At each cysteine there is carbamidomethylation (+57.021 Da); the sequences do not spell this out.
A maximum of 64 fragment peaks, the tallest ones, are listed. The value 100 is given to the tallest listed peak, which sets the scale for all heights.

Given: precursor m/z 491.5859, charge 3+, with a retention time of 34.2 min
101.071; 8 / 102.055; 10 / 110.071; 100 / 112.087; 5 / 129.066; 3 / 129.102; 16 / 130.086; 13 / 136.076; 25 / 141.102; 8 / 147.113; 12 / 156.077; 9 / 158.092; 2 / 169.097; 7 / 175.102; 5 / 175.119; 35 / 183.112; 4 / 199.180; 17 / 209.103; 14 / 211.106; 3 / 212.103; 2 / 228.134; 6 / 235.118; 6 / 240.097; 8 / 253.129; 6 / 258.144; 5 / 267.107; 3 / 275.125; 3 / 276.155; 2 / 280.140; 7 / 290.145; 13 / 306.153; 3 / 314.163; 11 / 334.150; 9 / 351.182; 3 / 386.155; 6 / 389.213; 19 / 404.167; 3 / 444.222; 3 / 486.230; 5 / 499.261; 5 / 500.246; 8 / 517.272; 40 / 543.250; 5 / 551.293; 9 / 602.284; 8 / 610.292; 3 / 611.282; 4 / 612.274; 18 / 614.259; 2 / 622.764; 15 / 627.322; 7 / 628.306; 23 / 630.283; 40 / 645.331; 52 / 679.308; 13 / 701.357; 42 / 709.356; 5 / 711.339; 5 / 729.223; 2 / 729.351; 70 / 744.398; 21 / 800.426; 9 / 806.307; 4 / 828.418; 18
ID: AREEGSVVQQVDR
P(correct): 99%
Runners-up: n/a
Modified residues: none | Elemental formula: C59H101N21O23 | Precursor error: -1.4 ppm | Matched intensity: 57% | Bonds covered: 10 of 12 | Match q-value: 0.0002 | Residues the ladder does not order: R2-E4
Matched peaks: 101.071: imm Q, 102.055: imm E, 112.087: imm R-NH3, 158.092: y1-NH3, 175.119: y1, 228.134: int(VQ), 290.145: y2, 314.163: y5-H2O^2+, 389.213: y3, 486.230: b4, 499.261: y4-H2O, 500.246: y4-NH3, 517.272: y4, 543.250: b5, 602.284: a6, 612.274: b6-H2O, 627.322: y5-H2O, 628.306: y5-NH3, 630.283: b6, 645.331: y5, 701.357: y12^2+, 711.339: b7-H2O, 729.351: b7, 744.398: y6, 800.426: a8, 828.418: b8

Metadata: The sample is from Aedes aegypti aegypti. Experimental condition: material: eggshell from mature ovarian follicles; extract: 6 M guanidine hydrochloride extraction, gel band; time: 4 days after blood meal. Proteins were proteolysed with trypsin. Mass spectrometer: Q Exactive Plus.